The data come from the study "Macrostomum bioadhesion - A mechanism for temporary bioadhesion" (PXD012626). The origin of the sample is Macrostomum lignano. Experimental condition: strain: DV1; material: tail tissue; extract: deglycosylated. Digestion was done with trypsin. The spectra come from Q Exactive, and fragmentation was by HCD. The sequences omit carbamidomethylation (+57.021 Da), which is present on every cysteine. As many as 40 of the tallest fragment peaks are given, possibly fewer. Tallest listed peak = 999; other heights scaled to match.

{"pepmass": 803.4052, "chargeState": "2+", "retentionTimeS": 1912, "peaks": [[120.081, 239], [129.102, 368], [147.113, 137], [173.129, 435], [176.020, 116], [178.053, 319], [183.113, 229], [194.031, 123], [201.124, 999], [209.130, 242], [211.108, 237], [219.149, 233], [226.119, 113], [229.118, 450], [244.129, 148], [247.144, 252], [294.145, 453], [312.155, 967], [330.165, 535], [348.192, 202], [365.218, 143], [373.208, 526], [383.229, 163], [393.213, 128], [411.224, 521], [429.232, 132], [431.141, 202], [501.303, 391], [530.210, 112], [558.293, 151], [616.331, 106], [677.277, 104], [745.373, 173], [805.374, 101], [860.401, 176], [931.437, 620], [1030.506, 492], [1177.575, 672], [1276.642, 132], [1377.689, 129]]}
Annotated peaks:
ion	m/z
y(1) +K	147.113
y(3) +PE	373.208
y(4) +K	501.303
y(5) +D	616.331
y(6) +E	745.373
y(7) +D	860.401
y(8) +A	931.437
y(9) +V	1030.506
y(10) +F	1177.575
y(11) +V	1276.642
y(12) +T	1377.689
b(2) +EV	229.118
b(3) +T	330.165
b(4) +V	429.232
y(1)-H2O	129.102
b(2)-H2O	211.108
b(3)-H2O	312.155
b(4)-H2O	411.224
b(5)-H2O	558.293
a(2)	201.124
int VF-CO	219.149
int DK	244.129
int VF	247.144
int TVF	348.192
int ADED	431.141
immonium F	120.081
Peptide: EVTVFVADEDKPEK - 99%
Modified residues: none
Formula: C71H112N16O26
Theoretical neutral mass: 1604.7934 Da
Error: +1.5 ppm
Bonds covered: 11 of 13
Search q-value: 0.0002
Order not shown by the fragments: E1-V2, P12-E13